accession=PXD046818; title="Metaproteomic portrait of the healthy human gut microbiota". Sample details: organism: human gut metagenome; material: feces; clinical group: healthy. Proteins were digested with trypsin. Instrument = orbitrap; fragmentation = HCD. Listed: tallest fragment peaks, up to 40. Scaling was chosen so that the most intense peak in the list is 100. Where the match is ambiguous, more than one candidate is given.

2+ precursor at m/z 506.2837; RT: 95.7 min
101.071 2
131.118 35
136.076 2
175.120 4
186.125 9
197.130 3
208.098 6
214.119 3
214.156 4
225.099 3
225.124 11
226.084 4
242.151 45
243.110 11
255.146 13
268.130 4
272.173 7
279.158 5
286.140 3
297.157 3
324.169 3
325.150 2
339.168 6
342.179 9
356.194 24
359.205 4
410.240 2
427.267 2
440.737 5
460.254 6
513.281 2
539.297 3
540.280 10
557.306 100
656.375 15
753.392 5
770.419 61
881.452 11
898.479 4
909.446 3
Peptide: LQNVPTSPR (prob. 0.99)
Theoretical neutral mass: 1010.5509 Da; Precursor error: +1.9 ppm; Intensity explained: 85%; Bonds covered: 8 of 8; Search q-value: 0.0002; Stretches of unproven order: none
Peak identities: 101.071 -> imm(Q), 175.120 -> y1, 186.125 -> int NV-CO, 197.130 -> int VP, 214.119 -> int NV, 214.156 -> a2, 225.124 -> b2-NH3, 242.151 -> b2, 243.110 -> int QN, 255.146 -> y2-NH3, 268.130 -> int PTS-H2O, 272.173 -> y2, 279.158 -> y5++, 286.140 -> int PTS, 339.168 -> b3-NH3, 342.179 -> y3-NH3, 356.194 -> b3, 359.205 -> y3, 440.737 -> y8-H2O++, 460.254 -> y4, 539.297 -> y5-H2O, 540.280 -> y5-NH3, 557.306 -> y5, 656.375 -> y6, 753.392 -> y7-NH3, 770.419 -> y7, 881.452 -> y8-NH3, 898.479 -> y8